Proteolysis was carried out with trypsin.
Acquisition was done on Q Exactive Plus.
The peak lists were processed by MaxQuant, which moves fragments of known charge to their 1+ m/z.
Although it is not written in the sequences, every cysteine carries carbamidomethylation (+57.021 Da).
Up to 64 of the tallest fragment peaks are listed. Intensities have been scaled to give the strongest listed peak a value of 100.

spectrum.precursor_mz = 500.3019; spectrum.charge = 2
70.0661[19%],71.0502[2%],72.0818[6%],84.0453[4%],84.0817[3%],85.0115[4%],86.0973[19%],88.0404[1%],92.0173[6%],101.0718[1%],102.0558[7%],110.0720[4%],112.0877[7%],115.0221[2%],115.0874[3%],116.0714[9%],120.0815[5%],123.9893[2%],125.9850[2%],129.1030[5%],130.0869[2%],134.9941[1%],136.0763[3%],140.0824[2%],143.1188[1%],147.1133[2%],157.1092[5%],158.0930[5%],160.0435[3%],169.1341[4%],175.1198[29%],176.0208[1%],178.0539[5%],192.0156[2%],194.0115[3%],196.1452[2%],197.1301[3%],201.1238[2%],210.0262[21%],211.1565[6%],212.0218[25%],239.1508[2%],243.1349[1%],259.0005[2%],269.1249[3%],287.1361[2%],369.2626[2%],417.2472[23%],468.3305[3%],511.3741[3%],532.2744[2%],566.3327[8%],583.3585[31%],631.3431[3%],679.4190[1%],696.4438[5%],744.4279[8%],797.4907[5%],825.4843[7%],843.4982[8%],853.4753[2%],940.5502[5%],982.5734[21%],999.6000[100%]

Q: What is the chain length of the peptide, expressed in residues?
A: 8 residues long.

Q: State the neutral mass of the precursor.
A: Mass (neutral) 998.589 Da, computed as (m/z − 1.00728) × 2.

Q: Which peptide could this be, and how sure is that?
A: RVLVDLER [secure]

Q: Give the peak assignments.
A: [(72.0818, "Imm-V"), (84.0453, "Imm-E-H2O"), (86.0973, "Imm-L/I"), (88.0404, "Imm-D"), (102.0558, "Imm-E"), (112.0877, "Imm-R-NH3"), (157.1092, "y(1)-H2O"), (158.0930, "y(1)-NH3"), (175.1198, "y(1)"), (239.1508, "b(2)-NH3"), (287.1361, "y(2)-NH3"), (369.2626, "b(3)"), (417.2472, "y(3)"), (468.3305, "b(4)"), (532.2744, "y(4)"), (566.3327, "b(5)-NH3"), (583.3585, "b(5)"), (631.3431, "y(5)"), (679.4190, "b(6)-NH3"), (696.4438, "b(6)"), (744.4279, "y(6)"), (797.4907, "a(7)"), (825.4843, "b(7)"), (843.4982, "y(7)"), (999.6000, "precursor")]

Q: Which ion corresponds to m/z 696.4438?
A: The peak at m/z 696.4438 belongs to b(6), i.e. the first 6 residues (RVLVDL), charge 1+.